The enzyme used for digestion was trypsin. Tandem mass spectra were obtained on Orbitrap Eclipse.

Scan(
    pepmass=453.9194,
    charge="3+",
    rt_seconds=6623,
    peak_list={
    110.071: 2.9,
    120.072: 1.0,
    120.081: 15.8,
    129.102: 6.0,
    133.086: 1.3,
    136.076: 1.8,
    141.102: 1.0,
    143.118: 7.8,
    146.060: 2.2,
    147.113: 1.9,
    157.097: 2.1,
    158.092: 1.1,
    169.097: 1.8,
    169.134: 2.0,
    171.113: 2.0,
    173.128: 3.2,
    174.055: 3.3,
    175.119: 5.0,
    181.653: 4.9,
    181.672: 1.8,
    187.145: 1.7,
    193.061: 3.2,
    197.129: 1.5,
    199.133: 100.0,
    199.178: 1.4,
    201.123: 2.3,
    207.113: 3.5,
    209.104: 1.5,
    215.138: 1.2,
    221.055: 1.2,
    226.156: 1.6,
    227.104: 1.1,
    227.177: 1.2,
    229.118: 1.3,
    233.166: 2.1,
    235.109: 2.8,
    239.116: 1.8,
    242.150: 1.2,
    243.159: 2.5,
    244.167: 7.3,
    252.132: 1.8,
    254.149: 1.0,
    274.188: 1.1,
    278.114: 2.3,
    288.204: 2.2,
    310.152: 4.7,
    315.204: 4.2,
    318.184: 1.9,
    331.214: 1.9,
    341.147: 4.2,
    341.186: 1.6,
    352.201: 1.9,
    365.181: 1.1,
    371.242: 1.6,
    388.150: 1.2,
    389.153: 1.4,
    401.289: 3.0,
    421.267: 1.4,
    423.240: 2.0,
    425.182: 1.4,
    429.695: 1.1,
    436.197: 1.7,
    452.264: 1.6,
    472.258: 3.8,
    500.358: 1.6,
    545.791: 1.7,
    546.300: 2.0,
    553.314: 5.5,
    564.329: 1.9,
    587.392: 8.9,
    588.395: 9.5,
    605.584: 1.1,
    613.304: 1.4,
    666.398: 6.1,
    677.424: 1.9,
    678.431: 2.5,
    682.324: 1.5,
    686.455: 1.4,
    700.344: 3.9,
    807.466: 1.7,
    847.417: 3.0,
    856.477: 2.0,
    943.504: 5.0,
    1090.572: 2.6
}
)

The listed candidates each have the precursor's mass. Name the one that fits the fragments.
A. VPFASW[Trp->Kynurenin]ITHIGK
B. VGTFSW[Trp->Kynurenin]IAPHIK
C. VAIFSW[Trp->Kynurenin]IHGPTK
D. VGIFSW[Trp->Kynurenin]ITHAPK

Selected: D, VGIFSW[Trp->Kynurenin]ITHAPK. Match counts for b and y ions: 2 for A, 5 for B, 2 for C and 12 for D.

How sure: 0.90
Ion assignments: 110.071: imm. H, 120.081: imm. F, 129.102: a(2), 147.113: y(1), 157.097: b(2), 226.156: y(2)-H2O, 244.167: y(2), 310.152: int(THA), 315.204: y(3), 318.184: int(GIF), 352.201: int(ITH), 423.240: int(ITHA), 425.182: int(FSW[Trp->Kynurenin]), 452.264: y(4), 472.258: y(8)²⁺, 545.791: y(9)²⁺, 553.314: y(5), 666.398: y(6), 856.477: y(7), 943.504: y(8), 1090.572: y(9)